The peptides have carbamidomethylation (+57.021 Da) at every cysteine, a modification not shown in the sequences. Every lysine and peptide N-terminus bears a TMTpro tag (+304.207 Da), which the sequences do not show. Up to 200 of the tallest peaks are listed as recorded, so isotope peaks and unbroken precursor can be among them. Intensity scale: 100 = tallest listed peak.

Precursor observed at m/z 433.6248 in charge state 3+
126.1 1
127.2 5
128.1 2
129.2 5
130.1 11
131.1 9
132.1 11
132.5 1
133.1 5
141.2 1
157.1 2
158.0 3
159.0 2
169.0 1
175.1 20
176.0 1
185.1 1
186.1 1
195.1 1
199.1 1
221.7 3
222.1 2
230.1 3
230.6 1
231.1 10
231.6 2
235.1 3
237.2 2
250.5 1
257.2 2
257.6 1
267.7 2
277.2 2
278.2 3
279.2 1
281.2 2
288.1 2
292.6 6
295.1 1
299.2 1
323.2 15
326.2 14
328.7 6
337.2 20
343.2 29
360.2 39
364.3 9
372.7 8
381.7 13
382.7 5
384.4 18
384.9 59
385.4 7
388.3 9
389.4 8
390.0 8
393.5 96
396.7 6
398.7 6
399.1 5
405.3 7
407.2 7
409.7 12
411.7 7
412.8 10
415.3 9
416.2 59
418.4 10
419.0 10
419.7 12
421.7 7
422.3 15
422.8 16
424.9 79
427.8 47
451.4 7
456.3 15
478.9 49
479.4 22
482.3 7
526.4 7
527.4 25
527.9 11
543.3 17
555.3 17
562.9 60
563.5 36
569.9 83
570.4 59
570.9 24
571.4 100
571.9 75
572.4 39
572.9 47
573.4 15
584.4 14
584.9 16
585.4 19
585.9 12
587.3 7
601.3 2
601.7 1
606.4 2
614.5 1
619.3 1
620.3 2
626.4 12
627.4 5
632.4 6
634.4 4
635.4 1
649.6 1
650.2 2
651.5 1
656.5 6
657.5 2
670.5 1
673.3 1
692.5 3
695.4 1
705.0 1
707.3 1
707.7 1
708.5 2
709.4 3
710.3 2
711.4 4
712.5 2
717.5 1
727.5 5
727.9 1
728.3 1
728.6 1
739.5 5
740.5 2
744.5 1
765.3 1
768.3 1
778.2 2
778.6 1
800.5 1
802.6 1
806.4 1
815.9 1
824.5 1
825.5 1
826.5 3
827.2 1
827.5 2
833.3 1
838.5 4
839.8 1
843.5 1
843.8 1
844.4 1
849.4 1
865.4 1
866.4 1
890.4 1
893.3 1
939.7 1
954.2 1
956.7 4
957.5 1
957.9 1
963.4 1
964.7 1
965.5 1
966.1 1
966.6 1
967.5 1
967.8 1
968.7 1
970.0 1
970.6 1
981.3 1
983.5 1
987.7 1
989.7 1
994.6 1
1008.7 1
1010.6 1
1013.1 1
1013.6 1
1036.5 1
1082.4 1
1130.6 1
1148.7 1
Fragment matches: 175.1 y1, 343.2 y3, 456.3 y4, 555.3 y5, 278.2 y5^2+, 626.4 y6, 739.5 y7, 838.5 y8, 419.7 y8^2+, 231.1 b1^2+, 337.2 b3^2+, 372.7 b4^2+, 422.3 b5^2+, 956.7 b6, 478.9 b6^2+, 527.4 b7^2+, 562.9 b8^2+, 326.2 y3-17, 543.3 b2-17, 656.5 b3-17, 427.8 prec-18^3+, 627.4 y6 M+1, 657.5 b3-17 M+1, 740.5 y7 M+1
Potential peptides:
#1 RVLAVIPAR, 0.99
Chemical formula: C53[13C]7H108N16[15N]2O13
Precursor error: +0.5 ppm
Backbone bonds with an ion: 8 of 8
Observed mass: 1297.853 Da

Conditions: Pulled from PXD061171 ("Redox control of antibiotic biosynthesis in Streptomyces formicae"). Material from Streptomyces formicae was analysed. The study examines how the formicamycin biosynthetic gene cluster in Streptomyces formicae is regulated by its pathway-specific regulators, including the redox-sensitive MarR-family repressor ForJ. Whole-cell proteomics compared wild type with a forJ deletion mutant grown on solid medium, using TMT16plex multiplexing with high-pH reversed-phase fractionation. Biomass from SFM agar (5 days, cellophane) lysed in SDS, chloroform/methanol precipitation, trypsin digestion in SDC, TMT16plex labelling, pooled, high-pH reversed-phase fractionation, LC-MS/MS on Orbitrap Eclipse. The protease used was trypsin. The mass spectrometer used was Orbitrap Eclipse, with CID as the fragmentation method. Fragments were measured at unit resolution, so match them within 0.5 m/z.